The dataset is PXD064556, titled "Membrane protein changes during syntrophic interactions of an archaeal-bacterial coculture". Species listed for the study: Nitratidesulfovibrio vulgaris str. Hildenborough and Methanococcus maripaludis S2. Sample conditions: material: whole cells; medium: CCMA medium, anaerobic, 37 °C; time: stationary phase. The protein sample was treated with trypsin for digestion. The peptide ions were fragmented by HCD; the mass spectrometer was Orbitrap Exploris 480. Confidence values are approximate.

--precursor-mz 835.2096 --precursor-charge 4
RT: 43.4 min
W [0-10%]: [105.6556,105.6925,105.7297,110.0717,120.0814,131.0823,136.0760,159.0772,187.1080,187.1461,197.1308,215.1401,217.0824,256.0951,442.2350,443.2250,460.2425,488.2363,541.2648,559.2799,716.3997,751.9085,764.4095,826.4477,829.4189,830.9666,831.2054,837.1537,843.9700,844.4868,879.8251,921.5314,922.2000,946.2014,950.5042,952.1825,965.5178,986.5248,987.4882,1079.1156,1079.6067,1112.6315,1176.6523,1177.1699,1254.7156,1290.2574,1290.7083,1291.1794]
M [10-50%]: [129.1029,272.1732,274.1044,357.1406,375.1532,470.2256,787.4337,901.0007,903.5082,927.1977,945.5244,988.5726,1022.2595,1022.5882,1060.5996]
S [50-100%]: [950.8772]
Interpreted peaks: y2 +PR = 272.17 | y10 = 1112.63 | y12^2 +YR = 716.40 | y13^2 +A = 751.91 | y14^2 +A = 787.43 | y15^2 +I = 843.97 | y16^2 +N = 901.00 | y17^2 +E = 965.52 | y21^2 = 1176.65 | y22^2 +R = 1254.72 | y23^3 +E = 879.83 | y24^3 +A = 903.51 | y25^3 +A = 927.20 | y26^3 +A = 950.88 | y27^3 +I = 988.57 | y28^3 +T = 1022.26 | y29^3 +D = 1060.60 | y30^3 +G = 1079.61 | b2 +TG = 159.08 | b3 +D = 274.10 | b4 +T = 375.15 | b5 +I = 488.24 | b6 +A = 559.28 | b16^2 = 826.45 | b3-18 = 256.10 | b4-18 = 357.14 | b5-18 = 470.23 | b6-18 = 541.26 | b19-17^2 = 945.52 | a2 = 131.08 | a5 = 460.24 | p-17^4 = 830.97 | internal-TI-28 = 187.15 | internal-PV = 197.13 | internal-TI = 215.14 | internal-DT = 217.08 | imm(Y) = 136.08 | y28^3 M+1 = 1022.59
Leading candidate: TGDTIAAAERPVLLENIAAYRPVISLAMEPR (confident, 99%)
Modifications: none | Precursor mass error: +6.9 ppm | Intensity explained: 79% | Protein: Elongation factor G (fusA-2, Q72B39) | Taxon: Nitratidesulfovibrio vulgaris | Measured neutral mass: 3336.809 Da | Stretches of unproven order: P11-L14, Y20-R21, P22-E29, P30-R31